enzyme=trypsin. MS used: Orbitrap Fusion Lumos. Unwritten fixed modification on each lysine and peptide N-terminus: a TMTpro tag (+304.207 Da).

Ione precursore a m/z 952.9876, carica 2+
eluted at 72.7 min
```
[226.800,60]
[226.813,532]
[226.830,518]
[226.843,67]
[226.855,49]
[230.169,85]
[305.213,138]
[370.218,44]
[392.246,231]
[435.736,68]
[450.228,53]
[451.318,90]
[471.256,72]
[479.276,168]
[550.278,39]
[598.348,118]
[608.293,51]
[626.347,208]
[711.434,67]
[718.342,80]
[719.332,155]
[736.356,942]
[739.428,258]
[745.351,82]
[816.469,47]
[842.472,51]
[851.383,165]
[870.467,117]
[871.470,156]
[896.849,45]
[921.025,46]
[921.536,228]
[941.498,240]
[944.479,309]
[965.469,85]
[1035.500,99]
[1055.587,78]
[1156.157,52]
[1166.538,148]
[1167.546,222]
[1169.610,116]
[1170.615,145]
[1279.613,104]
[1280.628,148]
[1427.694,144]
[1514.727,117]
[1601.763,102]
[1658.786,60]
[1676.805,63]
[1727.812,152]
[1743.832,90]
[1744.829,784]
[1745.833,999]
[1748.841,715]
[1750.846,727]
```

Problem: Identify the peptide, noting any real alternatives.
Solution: SSFIMAIDQGTTSSR
Confidence in the match: 99%

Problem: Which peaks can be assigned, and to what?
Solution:
305.213 → whole tag
392.246 → b1
450.228 → y4
479.276 → b2
598.348 → a3
608.293 → y6
626.347 → b3
711.434 → a4
718.342 → y7-H2O
719.332 → y7-NH3
736.356 → y7
739.428 → b4
842.472 → a5
851.383 → y8
870.467 → b5
941.498 → b6
944.479 → precursor-NH3++
1035.500 → y10
1166.538 → y11
1169.610 → b8
1170.615 → b8 isotope
1279.613 → y12
1280.628 → b9-NH3

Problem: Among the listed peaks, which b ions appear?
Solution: b1, b2, b3, b4, b5, b6 and b8.

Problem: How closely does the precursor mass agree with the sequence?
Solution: Compared with the calculated m/z (952.9890), the error amounts to -1.5 ppm.

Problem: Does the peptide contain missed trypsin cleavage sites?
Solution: Missed cleavages: none.

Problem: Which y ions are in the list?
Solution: y4, y6, y7, y8, y10, y11 and y12.